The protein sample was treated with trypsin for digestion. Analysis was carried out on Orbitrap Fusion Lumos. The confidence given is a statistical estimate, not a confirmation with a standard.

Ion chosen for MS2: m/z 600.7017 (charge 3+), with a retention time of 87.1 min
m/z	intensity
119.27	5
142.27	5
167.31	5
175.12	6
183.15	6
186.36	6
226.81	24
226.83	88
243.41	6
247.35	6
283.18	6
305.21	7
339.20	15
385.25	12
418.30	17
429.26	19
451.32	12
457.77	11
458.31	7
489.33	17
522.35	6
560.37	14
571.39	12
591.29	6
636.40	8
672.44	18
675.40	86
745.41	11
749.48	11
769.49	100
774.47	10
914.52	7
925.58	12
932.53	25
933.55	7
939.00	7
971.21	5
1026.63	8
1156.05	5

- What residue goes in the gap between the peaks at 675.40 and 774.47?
  Measured gap 99.07 versus residue mass 99.07: a match to valine (V).

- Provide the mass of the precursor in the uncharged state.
  The expression (m/z − 1.00728) × 3 evaluates to 1799.083 Da.

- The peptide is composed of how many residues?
  Residues: 15.

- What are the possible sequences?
  (tmtpro)-LAADVTGVPTLLVAR
Estimated probability: 0.99

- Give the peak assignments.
  y7 769.49 | b4 675.40 | b7 932.53 | y6 672.44 | b2 489.33 | b1 418.30 | b3 560.37 | y5 571.39 | y7++ 385.25 | y9 925.58 | b5 774.47 | y10 1026.63 | y4 458.31 | b7-H2O 914.52 | cleaved tag 305.21 | y1 175.12